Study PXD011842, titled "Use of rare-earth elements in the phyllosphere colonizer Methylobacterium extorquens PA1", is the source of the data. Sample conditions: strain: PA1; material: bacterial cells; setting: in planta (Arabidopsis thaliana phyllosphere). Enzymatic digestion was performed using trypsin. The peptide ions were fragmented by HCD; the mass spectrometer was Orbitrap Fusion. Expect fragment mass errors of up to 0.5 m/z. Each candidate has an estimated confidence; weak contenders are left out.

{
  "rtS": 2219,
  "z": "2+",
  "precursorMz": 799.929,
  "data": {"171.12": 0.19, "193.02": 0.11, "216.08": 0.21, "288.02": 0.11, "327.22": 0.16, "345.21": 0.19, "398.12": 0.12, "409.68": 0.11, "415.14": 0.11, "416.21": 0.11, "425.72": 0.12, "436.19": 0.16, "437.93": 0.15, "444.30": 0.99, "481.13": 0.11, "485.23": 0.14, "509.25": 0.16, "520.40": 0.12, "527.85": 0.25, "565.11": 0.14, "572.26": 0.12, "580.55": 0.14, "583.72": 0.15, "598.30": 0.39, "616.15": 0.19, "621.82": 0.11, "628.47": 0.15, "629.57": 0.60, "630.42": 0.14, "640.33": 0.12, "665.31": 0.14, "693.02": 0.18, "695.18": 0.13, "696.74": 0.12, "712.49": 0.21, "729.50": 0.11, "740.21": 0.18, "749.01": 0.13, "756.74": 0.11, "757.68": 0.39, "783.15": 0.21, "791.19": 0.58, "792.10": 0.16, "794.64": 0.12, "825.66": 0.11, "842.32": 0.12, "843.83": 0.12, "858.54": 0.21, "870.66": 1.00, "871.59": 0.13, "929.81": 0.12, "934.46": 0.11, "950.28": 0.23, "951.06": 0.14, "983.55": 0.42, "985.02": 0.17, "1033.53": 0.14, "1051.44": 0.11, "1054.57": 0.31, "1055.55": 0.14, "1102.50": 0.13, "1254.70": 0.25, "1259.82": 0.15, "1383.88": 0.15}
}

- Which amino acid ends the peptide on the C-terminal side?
  Arginine, R.

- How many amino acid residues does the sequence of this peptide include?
  Peptide length = 15 residues.

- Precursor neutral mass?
  1597.843 Da, calculated as (m/z − 1.00728) × 2.

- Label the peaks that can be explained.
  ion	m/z
y4+	444.30
y5+	572.26
y6+	629.57
y7+	757.68
y8+	870.66
y9+	983.55
y10+	1054.57
y10++	527.85
y12+	1254.70
y13+	1383.88
b2+	216.08
b3+	345.21
b4+	416.21
b6+	616.15
b7+	729.50
b8+	842.32
b3-H2O+	327.22
b4-H2O+	398.12
b6-H2O+	598.30
parent-H2O++	791.19
y6+ M+1	630.42
y8+ M+1	871.59
y10+ M+1	1055.55

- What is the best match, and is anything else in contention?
  NTEAEALLQGKPATR
Assignment confidence: firm

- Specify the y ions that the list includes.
  y4, y5, y6, y7, y8, y9, y10, y12 and y13.

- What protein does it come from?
  Oxidoreductase, FAD-binding subunit putative molybdopterin oxidoreductase, xanthine dehydrogenase family (TK0001_5383, A0A2N9AXB5), residues 272 to 286; number of other genes with the same peptide: 1.